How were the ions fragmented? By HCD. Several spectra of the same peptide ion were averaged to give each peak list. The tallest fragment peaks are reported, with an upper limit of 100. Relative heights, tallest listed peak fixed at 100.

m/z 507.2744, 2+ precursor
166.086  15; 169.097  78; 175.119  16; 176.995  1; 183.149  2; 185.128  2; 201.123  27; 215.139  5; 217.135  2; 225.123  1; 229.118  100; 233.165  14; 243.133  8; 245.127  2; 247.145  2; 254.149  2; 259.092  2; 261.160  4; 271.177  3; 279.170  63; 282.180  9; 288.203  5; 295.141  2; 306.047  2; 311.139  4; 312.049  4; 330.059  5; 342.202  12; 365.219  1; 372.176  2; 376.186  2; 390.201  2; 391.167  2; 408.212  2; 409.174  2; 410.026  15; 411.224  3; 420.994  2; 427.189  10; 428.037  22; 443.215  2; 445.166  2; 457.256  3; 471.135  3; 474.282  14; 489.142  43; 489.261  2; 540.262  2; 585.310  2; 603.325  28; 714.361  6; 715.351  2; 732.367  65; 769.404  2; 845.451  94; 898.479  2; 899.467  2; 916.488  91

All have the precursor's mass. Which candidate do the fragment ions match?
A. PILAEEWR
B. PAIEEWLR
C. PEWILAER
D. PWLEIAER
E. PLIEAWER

B
Counting the matched b and y ions gives 2 for A, 11 for B, 2 for C, 2 for D and 2 for E.

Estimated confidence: firm, 99%
Explained peaks: b2 169.097; y1 175.119; int AI 185.128; int IE-CO 215.139; int IE-H2O 225.123; int IE 243.133; int EE 259.092; y2-NH3 271.177; b3 282.180; y2 288.203; int IEE 372.176; b4 411.224; int AIEE 443.215; int EEW 445.166; y3-NH3 457.256; y3 474.282; b5 540.262; y4-H2O 585.310; y4 603.325; y5-H2O 714.361; y5 732.367; y6 845.451; y7-H2O 898.479; y7-NH3 899.467; y7 916.488